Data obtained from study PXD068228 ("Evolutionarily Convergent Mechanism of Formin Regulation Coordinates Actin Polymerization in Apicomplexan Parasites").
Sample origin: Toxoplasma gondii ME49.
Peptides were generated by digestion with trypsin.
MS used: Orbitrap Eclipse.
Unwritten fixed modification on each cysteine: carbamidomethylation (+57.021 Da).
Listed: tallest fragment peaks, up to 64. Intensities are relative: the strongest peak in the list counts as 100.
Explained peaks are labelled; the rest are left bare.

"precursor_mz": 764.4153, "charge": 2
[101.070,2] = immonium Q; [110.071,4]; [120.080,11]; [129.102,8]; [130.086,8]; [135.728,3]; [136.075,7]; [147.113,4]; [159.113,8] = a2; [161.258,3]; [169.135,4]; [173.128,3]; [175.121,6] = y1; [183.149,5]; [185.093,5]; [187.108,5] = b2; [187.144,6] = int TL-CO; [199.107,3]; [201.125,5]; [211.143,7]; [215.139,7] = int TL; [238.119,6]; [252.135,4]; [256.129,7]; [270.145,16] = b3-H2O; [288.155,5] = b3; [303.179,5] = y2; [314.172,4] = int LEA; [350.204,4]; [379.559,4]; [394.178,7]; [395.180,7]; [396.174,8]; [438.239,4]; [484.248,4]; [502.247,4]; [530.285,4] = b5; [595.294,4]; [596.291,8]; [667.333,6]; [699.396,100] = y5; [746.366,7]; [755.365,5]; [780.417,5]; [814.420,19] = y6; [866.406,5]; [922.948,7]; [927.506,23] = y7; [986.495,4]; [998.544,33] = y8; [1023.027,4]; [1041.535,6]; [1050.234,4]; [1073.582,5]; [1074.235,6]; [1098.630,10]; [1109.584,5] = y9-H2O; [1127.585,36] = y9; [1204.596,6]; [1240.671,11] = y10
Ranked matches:
- VSTLEALDPWIQR	99%
PTMs: none | Chemical formula: C69H110N18O21 | Calculated monoisotopic mass: 1526.8093 Da | Precursor error: +4.4 ppm | Cleavages seen: 9 of 12 | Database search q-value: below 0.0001 | Protein's organism: Toxoplasma gondii | Observed mass: 1526.816 Da | Order not fixed by the main ion series: V1-S2, P9-I11